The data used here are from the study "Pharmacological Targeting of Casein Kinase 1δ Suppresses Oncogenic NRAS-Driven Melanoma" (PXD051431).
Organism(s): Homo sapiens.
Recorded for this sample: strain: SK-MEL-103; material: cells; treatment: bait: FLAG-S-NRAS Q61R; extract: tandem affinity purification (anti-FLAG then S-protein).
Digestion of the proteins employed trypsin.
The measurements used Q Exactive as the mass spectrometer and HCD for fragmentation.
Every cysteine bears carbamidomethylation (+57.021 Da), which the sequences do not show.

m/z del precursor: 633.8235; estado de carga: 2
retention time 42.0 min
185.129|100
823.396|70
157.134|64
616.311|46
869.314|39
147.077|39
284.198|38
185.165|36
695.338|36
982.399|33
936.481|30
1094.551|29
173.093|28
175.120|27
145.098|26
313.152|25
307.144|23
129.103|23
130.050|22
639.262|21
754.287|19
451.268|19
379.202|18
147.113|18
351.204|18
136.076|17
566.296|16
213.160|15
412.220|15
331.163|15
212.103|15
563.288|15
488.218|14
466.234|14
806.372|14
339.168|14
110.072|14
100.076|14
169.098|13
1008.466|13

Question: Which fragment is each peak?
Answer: 175.120 y1+ | 451.268 y3+ | 566.296 y4+ | 695.338 y5+ | 823.396 y6+ | 936.481 y7+ | 1094.551 y9+ | 173.093 b2+ | 331.163 b4+ | 339.168 y5-H2O++ | 806.372 y6-NH3+ | 212.103 b3-H2O+ | 313.152 b4-H2O+ | 145.098 a2+ | 136.076 Imm-Y

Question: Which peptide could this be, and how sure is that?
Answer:
#1 ATGTIQEDYLR: 99%

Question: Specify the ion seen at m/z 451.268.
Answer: m/z 451.268 is labelled y3+, which refers to the last 3 residues (YLR), charge 1+.

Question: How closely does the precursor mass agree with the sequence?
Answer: Theoretical m/z 633.8199; mass error +5.7 ppm.

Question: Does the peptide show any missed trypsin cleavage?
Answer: None present.